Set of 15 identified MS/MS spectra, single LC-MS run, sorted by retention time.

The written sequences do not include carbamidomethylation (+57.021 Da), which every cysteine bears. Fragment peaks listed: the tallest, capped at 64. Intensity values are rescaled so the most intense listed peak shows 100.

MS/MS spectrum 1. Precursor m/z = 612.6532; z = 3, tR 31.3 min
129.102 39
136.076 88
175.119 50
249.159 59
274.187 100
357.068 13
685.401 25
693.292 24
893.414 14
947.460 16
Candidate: RYDGSGGISVASPAKDVR selected as M+1, probable, 90%
Modifications: none | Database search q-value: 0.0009
Identified fragments:
129.102 39 ?
136.076 88 imm. Y
175.119 50 y1
249.159 59 ?
274.187 100 y2
357.068 13 ?
685.401 25 y6
693.292 24 b7
893.414 14 b9
947.460 16 ?

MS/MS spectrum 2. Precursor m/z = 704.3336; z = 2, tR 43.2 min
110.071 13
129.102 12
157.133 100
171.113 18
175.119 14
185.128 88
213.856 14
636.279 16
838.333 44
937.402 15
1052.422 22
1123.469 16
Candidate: AIVADVSDAETCR selected as M+1, secure, 99%
Modifications: only the fixed ones | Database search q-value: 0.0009
Identified fragments:
110.071 13 ?
129.102 12 ?
157.133 100 a2
171.113 18 int. VA
175.119 14 y1
185.128 88 b2
213.856 14 ?
636.279 16 y5
838.333 44 y7
937.402 15 y8
1052.422 22 y9
1123.469 16 y10

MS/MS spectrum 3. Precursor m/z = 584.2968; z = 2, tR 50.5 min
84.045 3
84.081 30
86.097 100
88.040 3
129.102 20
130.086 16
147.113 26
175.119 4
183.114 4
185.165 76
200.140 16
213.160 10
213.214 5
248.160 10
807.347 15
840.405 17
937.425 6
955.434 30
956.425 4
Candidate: VIDGAVDDLTK, carrying a sodium ion in place of a proton (+21.982 Da) at an undetermined site, probable, 90%
Source protein: Large ribosomal subunit protein uL5 (rplE, A0A147F4W7) | Residues: 61-71
Identified fragments:
84.045 3 ?
84.081 30 imm. K-NH3
86.097 100 imm. L/I
88.040 3 imm. D
129.102 20 y1-H2O
130.086 16 y1-NH3
147.113 26 y1
175.119 4 ?
183.114 4 ?
185.165 76 a2
200.140 16 ?
213.160 10 b2
213.214 5 ?
248.160 10 y2
807.347 15 b8
840.405 17 y8
937.425 6 y9-H2O
955.434 30 y9
956.425 4 ?

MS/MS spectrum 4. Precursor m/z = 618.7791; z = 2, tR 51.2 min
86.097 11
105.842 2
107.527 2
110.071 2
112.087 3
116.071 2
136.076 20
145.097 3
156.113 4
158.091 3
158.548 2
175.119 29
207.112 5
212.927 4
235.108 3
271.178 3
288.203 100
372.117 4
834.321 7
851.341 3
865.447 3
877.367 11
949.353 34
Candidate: YADYVAEDIR with a sodium ion in place of a proton (+21.982 Da) (unlocalised), probable, 90%
Identified fragments:
86.097 11 imm. L/I
105.842 2 ?
107.527 2 ?
110.071 2 ?
112.087 3 imm. R-NH3
116.071 2 ?
136.076 20 imm. Y
145.097 3 ?
156.113 4 ?
158.091 3 y1-NH3
158.548 2 ?
175.119 29 y1
207.112 5 a2
212.927 4 ?
235.108 3 b2
271.178 3 y2-NH3
288.203 100 y2
372.117 4 b3
834.321 7 b7
851.341 3 ?
865.447 3 y7
877.367 11 ?
949.353 34 b8

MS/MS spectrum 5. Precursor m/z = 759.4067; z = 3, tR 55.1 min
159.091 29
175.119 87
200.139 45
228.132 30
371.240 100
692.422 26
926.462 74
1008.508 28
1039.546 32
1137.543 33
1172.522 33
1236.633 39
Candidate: EARPSAAATAIVENSDLAHPVR selected as M+1, probable, 90%
Modifications: none | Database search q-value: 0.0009
Identified fragments:
159.091 29 ?
175.119 87 y1
200.139 45 ?
228.132 30 ?
371.240 100 y3
692.422 26 y6
926.462 74 b10
1008.508 28 y9
1039.546 32 b11
1137.543 33 y10
1172.522 33 ?
1236.633 39 y11

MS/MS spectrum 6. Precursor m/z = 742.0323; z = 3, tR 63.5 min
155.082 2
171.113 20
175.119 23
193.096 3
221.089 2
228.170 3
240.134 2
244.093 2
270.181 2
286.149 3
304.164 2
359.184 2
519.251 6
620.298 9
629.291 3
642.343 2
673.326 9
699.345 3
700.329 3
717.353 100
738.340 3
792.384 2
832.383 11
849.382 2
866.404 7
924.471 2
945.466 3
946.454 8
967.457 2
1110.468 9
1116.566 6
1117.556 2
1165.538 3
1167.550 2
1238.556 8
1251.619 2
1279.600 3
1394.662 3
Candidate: IGVKEDQPGLGYLDPTTNER + a sodium ion in place of a proton (+21.982 Da) (site open), probable, 90%
Identified fragments:
155.082 2 int. PG
171.113 20 b2
175.119 23 y1
193.096 3 ?
221.089 2 ?
228.170 3 int. VK
240.134 2 ?
244.093 2 int. NE
270.181 2 b3
286.149 3 y2-H2O
304.164 2 y2
359.184 2 y6^2
519.251 6 y4
620.298 9 y5
629.291 3 ?
642.343 2 ?
673.326 9 ?
699.345 3 y6-H2O
700.329 3 y6-NH3
717.353 100 y6
738.340 3 ?
792.384 2 b7
832.383 11 y7
849.382 2 y15^2
866.404 7 ?
924.471 2 ?
945.466 3 y8
946.454 8 b9
967.457 2 ?
1110.468 9 ?
1116.566 6 b11
1117.556 2 ?
1165.538 3 y10
1167.550 2 ?
1238.556 8 ?
1251.619 2 ?
1279.600 3 ?
1394.662 3 ?

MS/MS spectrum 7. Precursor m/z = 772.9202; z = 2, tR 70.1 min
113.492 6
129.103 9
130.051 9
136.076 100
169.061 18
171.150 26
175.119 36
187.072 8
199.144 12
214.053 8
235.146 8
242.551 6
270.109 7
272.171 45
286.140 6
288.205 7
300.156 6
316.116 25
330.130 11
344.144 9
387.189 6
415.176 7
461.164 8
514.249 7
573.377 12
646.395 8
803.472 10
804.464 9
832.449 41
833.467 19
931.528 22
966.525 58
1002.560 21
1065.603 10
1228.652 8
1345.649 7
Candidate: VVDDLAVGESATVLR selected as M+1, secure, 99%
Modifications: none | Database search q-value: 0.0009
Identified fragments:
113.492 6 ?
129.103 9 ?
130.051 9 ?
136.076 100 ?
169.061 18 ?
171.150 26 a2
175.119 36 y1
187.072 8 ?
199.144 12 b2
214.053 8 ?
235.146 8 ?
242.551 6 ?
270.109 7 ?
272.171 45 ?
286.140 6 int. VGE
288.205 7 y2
300.156 6 int. DLA
316.116 25 ?
330.130 11 int. VDD
344.144 9 int. DDL
387.189 6 ?
415.176 7 ?
461.164 8 ?
514.249 7 ?
573.377 12 ?
646.395 8 y6
803.472 10 ?
804.464 9 ?
832.449 41 y8
833.467 19 ?
931.528 22 y9
966.525 58 ?
1002.560 21 y10
1065.603 10 ?
1228.652 8 ?
1345.649 7 ?

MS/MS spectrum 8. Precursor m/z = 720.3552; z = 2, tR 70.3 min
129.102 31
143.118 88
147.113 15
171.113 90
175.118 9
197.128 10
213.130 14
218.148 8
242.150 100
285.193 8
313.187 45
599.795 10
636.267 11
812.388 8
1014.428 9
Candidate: AVAAISDELLNSAK + a calcium ion in place of two protons (+37.947 Da) (site open), probable, 90%
Identified fragments:
129.102 31 y1-H2O
143.118 88 a2
147.113 15 y1
171.113 90 b2
175.118 9 ?
197.128 10 ?
213.130 14 ?
218.148 8 y2
242.150 100 b3
285.193 8 a4
313.187 45 b4
599.795 10 y11^2
636.267 11 ?
812.388 8 y7
1014.428 9 y9

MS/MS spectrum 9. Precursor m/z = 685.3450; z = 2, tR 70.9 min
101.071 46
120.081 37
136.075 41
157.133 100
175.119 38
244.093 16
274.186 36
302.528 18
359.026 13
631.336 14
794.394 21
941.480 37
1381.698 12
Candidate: AIQDFYVEEVR selected as M+1, secure, 99%
Modifications: none | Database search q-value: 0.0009
Identified fragments:
101.071 46 imm. Q
120.081 37 imm. F
136.075 41 imm. Y
157.133 100 a2
175.119 38 y1
244.093 16 int. QD
274.186 36 y2
302.528 18 ?
359.026 13 ?
631.336 14 y5
794.394 21 y6
941.480 37 y7
1381.698 12 ?

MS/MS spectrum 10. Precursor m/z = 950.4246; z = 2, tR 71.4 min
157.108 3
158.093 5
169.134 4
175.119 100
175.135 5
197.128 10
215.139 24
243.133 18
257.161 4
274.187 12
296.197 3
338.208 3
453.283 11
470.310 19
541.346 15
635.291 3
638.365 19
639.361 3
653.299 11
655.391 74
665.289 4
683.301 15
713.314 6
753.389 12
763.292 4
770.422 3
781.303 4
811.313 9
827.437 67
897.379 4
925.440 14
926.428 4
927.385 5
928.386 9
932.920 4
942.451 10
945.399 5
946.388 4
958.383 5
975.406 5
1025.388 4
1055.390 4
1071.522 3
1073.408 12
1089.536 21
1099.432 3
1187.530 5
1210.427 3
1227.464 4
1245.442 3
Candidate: ELLSSQDFDGDNAPVVR + a calcium ion in place of two protons (+37.947 Da) (site open), probable, 90%
Source protein: Elongation factor Tu (tuf, A0A147F023) | Residues: 159-175
Identified fragments:
157.108 3 y1-H2O
158.093 5 y1-NH3
169.134 4 int. PV-CO
175.119 100 y1
175.135 5 ?
197.128 10 int. PV
215.139 24 a2
243.133 18 b2
257.161 4 y2-NH3
274.187 12 y2
296.197 3 int. PVV
338.208 3 b3-H2O
453.283 11 y4-NH3
470.310 19 y4
541.346 15 y5
635.291 3 ?
638.365 19 y6-NH3
639.361 3 ?
653.299 11 ?
655.391 74 y6
665.289 4 ?
683.301 15 ?
713.314 6 ?
753.389 12 y7-NH3
763.292 4 ?
770.422 3 y7
781.303 4 ?
811.313 9 b7
827.437 67 y8
897.379 4 ?
925.440 14 y9-NH3
926.428 4 ?
927.385 5 ?
928.386 9 ?
932.920 4 ?
942.451 10 y9
945.399 5 ?
946.388 4 ?
958.383 5 b8
975.406 5 ?
1025.388 4 ?
1055.390 4 b9-H2O
1071.522 3 y10-H2O
1073.408 12 b9
1089.536 21 y10
1099.432 3 ?
1187.530 5 ?
1210.427 3 ?
1227.464 4 b11-H2O
1245.442 3 b11

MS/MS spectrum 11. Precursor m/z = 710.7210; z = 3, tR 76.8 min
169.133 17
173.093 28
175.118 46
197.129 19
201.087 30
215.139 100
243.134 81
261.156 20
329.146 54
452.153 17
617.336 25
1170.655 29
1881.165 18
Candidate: AEQVVLFGDPVTQKPTPFR selected as M+1, probable, 90%
Modifications: none | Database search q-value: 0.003
Identified fragments:
169.133 17 int. PV-CO
173.093 28 a2
175.118 46 y1
197.129 19 int. PV
201.087 30 b2
215.139 100 ?
243.134 81 ?
261.156 20 ?
329.146 54 b3
452.153 17 ?
617.336 25 y5
1170.655 29 y10
1881.165 18 ?

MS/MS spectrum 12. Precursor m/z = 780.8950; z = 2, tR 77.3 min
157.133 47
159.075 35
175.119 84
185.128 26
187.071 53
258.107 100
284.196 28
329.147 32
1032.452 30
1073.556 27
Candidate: DAAAASAENPFAVVAR selected as M+1, probable, 85%
Modifications: none | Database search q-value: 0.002
Identified fragments:
157.133 47 ?
159.075 35 a2
175.119 84 y1
185.128 26 ?
187.071 53 b2
258.107 100 b3
284.196 28 ?
329.147 32 b4
1032.452 30 ?
1073.556 27 y10

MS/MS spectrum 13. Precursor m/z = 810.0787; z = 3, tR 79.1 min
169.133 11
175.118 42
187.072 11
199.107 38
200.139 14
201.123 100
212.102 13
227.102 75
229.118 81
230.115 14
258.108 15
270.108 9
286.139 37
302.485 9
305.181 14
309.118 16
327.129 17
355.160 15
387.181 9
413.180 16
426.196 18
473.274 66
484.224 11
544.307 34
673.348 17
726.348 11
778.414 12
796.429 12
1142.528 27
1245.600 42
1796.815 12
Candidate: VEGTPEWAAKLPEQAFEAPAGTK selected as M+1, probable, 90%
Modifications: none | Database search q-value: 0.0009
Identified fragments:
169.133 11 ?
175.118 42 ?
187.072 11 int. EG
199.107 38 int. TP
200.139 14 int. AK
201.123 100 a2
212.102 13 int. AGT-H2O
227.102 75 int. PE
229.118 81 b2
230.115 14 int. AGT
258.108 15 int. EQ
270.108 9 ?
286.139 37 b3
302.485 9 ?
305.181 14 y3
309.118 16 ?
327.129 17 ?
355.160 15 int. PEQ
387.181 9 b4
413.180 16 int. PEW
426.196 18 int. PEQA
473.274 66 y5
484.224 11 ?
544.307 34 y6
673.348 17 y7
726.348 11 ?
778.414 12 ?
796.429 12 ?
1142.528 27 ?
1245.600 42 y12
1796.815 12 ?

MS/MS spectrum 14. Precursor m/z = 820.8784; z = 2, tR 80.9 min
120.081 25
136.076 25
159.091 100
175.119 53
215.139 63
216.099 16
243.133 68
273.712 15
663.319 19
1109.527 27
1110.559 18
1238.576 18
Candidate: NTWEFEAVGMSGGVR selected as M+1, probable, 90%
Modifications: none | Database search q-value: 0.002
Identified fragments:
120.081 25 imm. F
136.076 25 ?
159.091 100 imm. W
175.119 53 y1
215.139 63 ?
216.099 16 b2
243.133 68 ?
273.712 15 ?
663.319 19 y7
1109.527 27 y11
1110.559 18 ?
1238.576 18 y12

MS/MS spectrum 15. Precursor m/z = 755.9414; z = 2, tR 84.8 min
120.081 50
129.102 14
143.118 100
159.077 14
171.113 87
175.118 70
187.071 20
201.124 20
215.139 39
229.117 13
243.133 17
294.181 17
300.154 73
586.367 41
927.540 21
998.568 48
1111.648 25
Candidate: GIEVLANQVALQVR selected as M+1, secure, 99%
Modifications: none | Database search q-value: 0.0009
Identified fragments:
120.081 50 ?
129.102 14 ?
143.118 100 a2
159.077 14 ?
171.113 87 b2
175.118 70 y1
187.071 20 ?
201.124 20 int. EV-CO
215.139 39 int. IE-CO
229.117 13 int. EV
243.133 17 int. IE
294.181 17 ?
300.154 73 b3
586.367 41 y5
927.540 21 y8
998.568 48 y9
1111.648 25 y10

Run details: Taxonomy: Microbacterium sp. LEw-1055. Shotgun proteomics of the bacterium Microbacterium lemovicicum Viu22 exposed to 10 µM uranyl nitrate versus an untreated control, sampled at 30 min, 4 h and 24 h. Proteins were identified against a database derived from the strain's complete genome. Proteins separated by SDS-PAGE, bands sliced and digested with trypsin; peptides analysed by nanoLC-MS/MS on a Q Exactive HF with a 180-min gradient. Experimental condition: strain: Viu22. The digestion used trypsin. The instrument was Q Exactive HF.